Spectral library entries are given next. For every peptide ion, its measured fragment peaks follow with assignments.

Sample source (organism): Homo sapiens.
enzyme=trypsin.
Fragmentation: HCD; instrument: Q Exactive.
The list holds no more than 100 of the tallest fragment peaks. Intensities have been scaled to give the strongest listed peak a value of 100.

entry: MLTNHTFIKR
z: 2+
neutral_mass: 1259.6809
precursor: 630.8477
peak_mz: [101.07, 102.06, 104.05, 110.07, 112.09, 115.09, 120.08, 129.10, 130.09, 136.08, 147.11, 157.13, 172.12, 175.12, 195.11, 208.48, 216.10, 217.08, 217.14, 226.12, 228.13, 235.12, 239.11, 245.08, 245.13, 252.11, 272.14, 290.15, 303.21, 328.17, 346.18, 353.16, 357.18, 375.17, 388.23, 392.23, 401.24, 404.18, 407.20, 411.25, 416.30, 432.23, 440.74, 441.24, 449.25, 449.75, 450.70, 452.70, 458.26, 459.21, 459.71, 491.27, 499.78, 500.27, 507.73, 508.24, 508.79, 515.33, 547.81, 556.32, 556.82, 563.37, 565.33, 569.29, 588.34, 597.28, 598.84, 605.27, 610.98, 613.33, 621.84, 622.34, 664.41, 692.30, 693.30, 698.33, 714.36, 717.39, 773.42, 783.46, 801.47, 818.44, 821.36, 827.38, 835.51, 841.35, 845.39, 854.37, 886.50, 898.49, 915.51, 917.41, 918.41, 958.48, 998.55, 999.54, 1014.47, 1015.46, 1016.56, 1129.65]
intensity: [6, 4, 20, 26, 3, 3, 4, 40, 8, 3, 9, 7, 21, 79, 3, 4, 6, 12, 100, 5, 5, 3, 5, 8, 32, 5, 5, 7, 16, 5, 11, 3, 5, 7, 3, 12, 19, 5, 3, 6, 13, 7, 5, 6, 3, 11, 3, 8, 20, 9, 25, 13, 16, 28, 17, 79, 58, 10, 6, 9, 10, 27, 32, 13, 9, 7, 6, 9, 3, 21, 30, 45, 71, 7, 11, 7, 5, 9, 19, 3, 60, 8, 8, 3, 5, 3, 7, 6, 3, 7, 46, 11, 29, 6, 7, 19, 3, 9, 84, 12]
ion: [null, null, "imm M", "imm H", "imm R-NH3", null, "imm F", null, null, null, null, null, null, "y1", null, null, "int. TN", null, "a2", null, null, null, "int. HT", null, "b2", "int. NH", null, null, "y2", "b3-H2O", "b3", "int. TNH", null, null, null, "y6-H2O(2+)", "y6(2+)", null, null, null, "y3", null, null, null, "y7-H2O(2+)", "y7-NH3(2+)", null, null, "y7(2+)", null, null, null, "y8-H2O(2+)", "y8-NH3(2+)", null, null, "y8(2+)", null, null, "y9-H2O(2+)", "y9-NH3(2+)", "y4", "y9(2+)", "a5", null, "b5", null, null, null, null, "precursor-H2O(2+)", "precursor-NH3(2+)", "y5", null, null, "b6", null, null, null, "y6-H2O", "y6", null, null, null, null, null, "b7", null, null, "y7-NH3", "y7", null, null, "b8", "y8-H2O", "y8-NH3", null, null, "y8", "y9"]
Est. probability: 99%

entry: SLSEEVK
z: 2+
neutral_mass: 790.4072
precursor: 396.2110
peak_mz: [128.11, 129.10, 130.09, 147.11, 173.13, 189.09, 201.12, 217.08, 228.17, 229.12, 237.12, 246.18, 259.09, 303.87, 328.11, 346.12, 357.21, 369.19, 375.22, 387.20, 417.20, 445.19, 486.26, 504.27, 573.29, 591.30, 601.28, 686.37, 704.38, 737.37, 822.15]
intensity: [3, 5, 3, 9, 100, 3, 12, 11, 2, 1, 2, 16, 1, 1, 1, 25, 6, 1, 5, 1, 3, 4, 2, 4, 2, 66, 2, 1, 3, 1, 1]
ion: [null, "y1-H2O", "y1-NH3", "y1", "a2", "int. SE-CO", "b2", "int. SE", "y2-H2O", "int. EV", null, "y2", "int. EE", null, "int. SEE-H2O", "int. SEE", "y3-H2O", null, "y3", "precursor-H2O(2+)", "b4", "int. SEEV", "y4-H2O", "y4", "y5-H2O", "y5", null, "y6-H2O", "y6", null, null]
Est. probability: 99%